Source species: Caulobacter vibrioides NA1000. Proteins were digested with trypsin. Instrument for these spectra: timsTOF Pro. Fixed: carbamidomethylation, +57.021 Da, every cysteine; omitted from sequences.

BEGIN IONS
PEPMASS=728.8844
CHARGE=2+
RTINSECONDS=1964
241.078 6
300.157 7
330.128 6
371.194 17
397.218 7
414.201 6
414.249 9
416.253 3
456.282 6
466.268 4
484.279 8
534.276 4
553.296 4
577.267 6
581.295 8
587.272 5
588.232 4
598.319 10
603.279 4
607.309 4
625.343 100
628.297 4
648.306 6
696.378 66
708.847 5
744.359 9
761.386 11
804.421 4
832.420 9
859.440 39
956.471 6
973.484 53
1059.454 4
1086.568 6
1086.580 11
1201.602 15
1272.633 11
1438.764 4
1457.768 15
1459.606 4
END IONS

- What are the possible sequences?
  1. AIADLNYAPNPAAR 0.99

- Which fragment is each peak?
  300.157 internal IAD, 371.194 b4, 397.218 y4-NH3, 414.201 internal ADLN, 414.249 y4, 456.282 a5, 466.268 b5-H2O, 484.279 b5, 581.295 b6-NH3, 598.319 b6, 625.343 y6, 696.378 y7, 744.359 b7-NH3, 761.386 b7, 804.421 a8, 832.420 b8, 859.440 y8, 973.484 y9, 1086.568 y10, 1201.602 y11, 1272.633 y12

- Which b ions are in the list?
  b4, b5, b6, b7 and b8.

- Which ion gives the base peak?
  m/z: 625.343 | Ion: y6 | Description: the last 6 residues (PNPAAR), charge 1+

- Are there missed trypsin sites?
  Missed cleavages: none.

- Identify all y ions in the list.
  y4, y6, y7, y8, y9, y10, y11 and y12.